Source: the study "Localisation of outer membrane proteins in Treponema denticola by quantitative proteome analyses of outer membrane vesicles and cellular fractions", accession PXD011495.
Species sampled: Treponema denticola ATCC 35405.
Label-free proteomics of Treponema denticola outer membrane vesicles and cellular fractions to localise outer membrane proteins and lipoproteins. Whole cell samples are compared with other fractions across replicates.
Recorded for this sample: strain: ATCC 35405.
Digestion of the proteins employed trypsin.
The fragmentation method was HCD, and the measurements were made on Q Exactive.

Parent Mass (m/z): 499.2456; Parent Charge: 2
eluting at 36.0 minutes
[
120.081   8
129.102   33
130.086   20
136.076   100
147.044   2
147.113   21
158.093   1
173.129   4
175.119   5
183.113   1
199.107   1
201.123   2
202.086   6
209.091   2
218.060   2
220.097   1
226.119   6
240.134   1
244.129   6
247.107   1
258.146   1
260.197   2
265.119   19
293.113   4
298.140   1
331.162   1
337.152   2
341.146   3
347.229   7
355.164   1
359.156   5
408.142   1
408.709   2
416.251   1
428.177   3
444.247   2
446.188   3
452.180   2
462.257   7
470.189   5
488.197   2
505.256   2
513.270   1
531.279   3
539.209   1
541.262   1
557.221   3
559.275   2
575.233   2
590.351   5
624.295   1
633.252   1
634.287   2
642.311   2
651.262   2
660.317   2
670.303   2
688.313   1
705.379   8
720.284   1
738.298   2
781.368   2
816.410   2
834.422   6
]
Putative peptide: YEDKDSIK
Certainty: confident
Modifications: none | Elemental formula: C43H68N10O17 | Calculated mass: 996.4764 Da | Error: +0.3 ppm | Share of listed intensity explained: 77% | Cleavages seen: 7 of 7 | From protein: Formate--tetrahydrofolate ligase (fhs, Q73RR6) | Residues: 437-444 | Taxon: Treponema denticola | Residues whose order the peaks leave open: none
What each peak is: 147.113 [y1] | 260.197 [y2] | 347.229 [y3] | 462.257 [y4] | 590.351 [y5] | 705.379 [y6] | 834.422 [y7] | 293.113 [b2] | 408.142 [b3] | 651.262 [b5] | 738.298 [b6] | 129.102 [y1-H2O] | 130.086 [y1-NH3] | 444.247 [y4-H2O] | 816.410 [y7-H2O] | 408.709 [y7-H2O^2] | 633.252 [b5-H2O] | 720.284 [b6-H2O] | 265.119 [a2] | 173.129 [int SI-CO] | 183.113 [int SI-H2O] | 201.123 [int SI] | 244.129 [int DK] | 331.162 [int KDS] | 359.156 [int DKD] | 446.188 [int DKDS] | 488.197 [int EDKD] | 136.076 [Imm-Y]